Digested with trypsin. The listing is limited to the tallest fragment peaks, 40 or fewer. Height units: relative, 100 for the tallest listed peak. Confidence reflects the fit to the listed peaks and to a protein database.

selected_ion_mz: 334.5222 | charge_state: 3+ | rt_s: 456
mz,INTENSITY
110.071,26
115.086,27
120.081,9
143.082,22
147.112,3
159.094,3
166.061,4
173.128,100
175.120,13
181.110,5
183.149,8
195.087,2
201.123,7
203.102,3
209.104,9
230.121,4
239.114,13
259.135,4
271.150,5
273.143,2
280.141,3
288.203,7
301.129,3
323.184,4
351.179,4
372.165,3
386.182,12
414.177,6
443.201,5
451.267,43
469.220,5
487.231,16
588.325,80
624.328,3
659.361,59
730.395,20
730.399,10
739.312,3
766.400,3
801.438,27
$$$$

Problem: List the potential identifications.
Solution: SIAAAHYIR
Chance of being right: 99%

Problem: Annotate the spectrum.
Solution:
ion	m/z
imm H	110.07
int. AA-28	115.09
int. AA	143.08
a2	173.13
y1	175.12
int. AH-28	181.11
b2	201.12
int. AH	209.10
int. AAH	280.14
y2	288.20
int. HY	301.13
int. AAAH	351.18
int. AHY	372.17
int. AAHY	443.20
y3	451.27
y4	588.33
y5	659.36
y6	730.40
y7	801.44

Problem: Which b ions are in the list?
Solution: b2.

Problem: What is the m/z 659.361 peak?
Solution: Ion y5 is the peak at m/z 659.361: the last 5 residues (AHYIR), charge 1+.